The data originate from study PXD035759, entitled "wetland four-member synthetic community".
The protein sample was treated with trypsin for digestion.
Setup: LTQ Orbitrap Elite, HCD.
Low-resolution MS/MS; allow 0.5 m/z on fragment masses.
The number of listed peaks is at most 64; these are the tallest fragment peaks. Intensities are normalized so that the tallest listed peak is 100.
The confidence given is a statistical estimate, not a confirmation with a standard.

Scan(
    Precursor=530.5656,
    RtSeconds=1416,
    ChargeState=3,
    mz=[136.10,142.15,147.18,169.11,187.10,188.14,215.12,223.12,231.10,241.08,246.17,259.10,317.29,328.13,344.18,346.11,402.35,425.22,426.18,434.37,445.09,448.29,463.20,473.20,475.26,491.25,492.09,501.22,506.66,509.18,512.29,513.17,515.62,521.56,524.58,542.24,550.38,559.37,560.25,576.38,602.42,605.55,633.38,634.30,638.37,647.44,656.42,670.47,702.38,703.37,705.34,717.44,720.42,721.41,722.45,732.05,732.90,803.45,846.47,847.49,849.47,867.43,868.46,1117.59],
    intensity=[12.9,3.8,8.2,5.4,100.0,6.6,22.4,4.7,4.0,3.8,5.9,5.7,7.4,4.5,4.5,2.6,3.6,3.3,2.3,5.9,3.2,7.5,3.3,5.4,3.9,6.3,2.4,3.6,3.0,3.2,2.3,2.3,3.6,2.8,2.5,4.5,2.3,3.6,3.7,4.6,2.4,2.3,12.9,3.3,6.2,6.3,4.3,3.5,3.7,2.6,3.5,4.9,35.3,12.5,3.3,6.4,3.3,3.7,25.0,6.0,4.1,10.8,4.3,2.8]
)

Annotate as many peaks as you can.
y1	147.18
y2	246.17
y3	317.29
y4	448.29
y5	576.38
y6	633.38
y7	720.42
y8	867.43
y8++	434.37
y10	1117.59
b2	215.12
b3	344.18
b4	473.20
b5	560.25
y7-H2O	702.38
y8-H2O	849.47
b5-H2O	542.24
b6-H2O	705.34
a2	187.10
Y immonium	136.10
y6 13C	634.30
y7 13C	721.41
y8 13C	868.46

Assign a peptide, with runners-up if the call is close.
DVEESYM[Oxidation]SGQMAVK
Certainty: very strong

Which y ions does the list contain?
y1, y2, y3, y4, y5, y6, y7, y8 and y10.

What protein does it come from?
Pyrophosphate--fructose 6-phosphate 1-phosphotransferase (pfp, B8I4R1, Ruminiclostridium cellulolyticum), residues 313 to 326.